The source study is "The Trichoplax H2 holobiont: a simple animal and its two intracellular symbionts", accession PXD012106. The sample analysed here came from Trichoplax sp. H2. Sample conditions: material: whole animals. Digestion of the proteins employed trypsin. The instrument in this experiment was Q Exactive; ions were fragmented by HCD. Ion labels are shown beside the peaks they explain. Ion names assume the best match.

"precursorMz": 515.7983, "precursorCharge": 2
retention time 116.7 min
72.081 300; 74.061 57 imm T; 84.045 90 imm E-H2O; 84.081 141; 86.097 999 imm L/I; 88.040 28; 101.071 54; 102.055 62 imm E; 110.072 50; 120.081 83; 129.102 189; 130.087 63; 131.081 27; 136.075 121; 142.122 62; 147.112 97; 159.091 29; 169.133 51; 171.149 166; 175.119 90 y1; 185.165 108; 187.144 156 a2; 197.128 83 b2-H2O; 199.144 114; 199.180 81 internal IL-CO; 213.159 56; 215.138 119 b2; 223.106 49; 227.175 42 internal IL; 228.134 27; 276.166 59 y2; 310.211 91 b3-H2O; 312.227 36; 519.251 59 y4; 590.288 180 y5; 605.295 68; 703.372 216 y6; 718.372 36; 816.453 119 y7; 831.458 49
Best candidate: LTILANETR
Match probability: 99%
Mods: none
Molecular formula: C44H79N13O15
Precursor error: +0.2 ppm
Explained intensity: 56%
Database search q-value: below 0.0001
Protein: Uncharacterized protein (TRIADDRAFT_59691, B3S665)
Protein positions: 23-31
Precursor neutral mass: 1029.582 Da
Residues the ladder does not order: L1-T2, N6-E7